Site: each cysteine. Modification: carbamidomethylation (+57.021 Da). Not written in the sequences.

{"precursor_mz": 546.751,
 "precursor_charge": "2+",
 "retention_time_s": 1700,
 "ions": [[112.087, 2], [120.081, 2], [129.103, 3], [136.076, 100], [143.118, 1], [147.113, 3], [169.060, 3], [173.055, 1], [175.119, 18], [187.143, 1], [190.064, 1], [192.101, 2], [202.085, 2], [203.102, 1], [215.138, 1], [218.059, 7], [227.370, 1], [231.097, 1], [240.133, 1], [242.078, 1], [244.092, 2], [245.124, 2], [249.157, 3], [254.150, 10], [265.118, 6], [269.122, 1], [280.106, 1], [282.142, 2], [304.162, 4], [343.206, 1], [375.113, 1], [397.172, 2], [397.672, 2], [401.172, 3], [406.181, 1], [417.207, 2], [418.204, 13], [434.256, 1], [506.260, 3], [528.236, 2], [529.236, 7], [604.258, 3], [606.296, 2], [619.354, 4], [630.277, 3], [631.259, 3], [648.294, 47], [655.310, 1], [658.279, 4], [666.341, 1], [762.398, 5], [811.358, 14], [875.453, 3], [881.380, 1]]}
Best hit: (pyro)-QGIYTENER [99%]
Mods: cyclisation to pyroglutamate on the N-terminus; Elemental formula: C46H69N13O18; Matched intensity: 77%; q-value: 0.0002; Organism: Homo sapiens; Order not fixed by the main ion series: Q1-G2, T5-E6
Fragment matches:
imm. Y: 136.08
y5: 648.29
y1: 175.12
y6: 811.36
y3: 418.20
a3: 254.15
y4-H2O: 529.24
b3-NH3: 265.12
y2: 304.16
y5-H2O: 630.28
y3-NH3: 401.17
b2: 169.06
b3: 282.14
y6-NH3++: 397.67
y6-H2O++: 397.17
imm. R-NH3: 112.09
EN internal: 244.09
TE internal: 231.10
TE-CO internal: 203.10
y6++: 406.18

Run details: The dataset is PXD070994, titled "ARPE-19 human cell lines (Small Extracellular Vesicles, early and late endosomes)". Sample organism: Homo sapiens. Recorded for this sample: strain: ARPE-19; material: late endosomes; genotype: wild type. Protease used: trypsin. The experiment used Q Exactive HF as its mass spectrometer.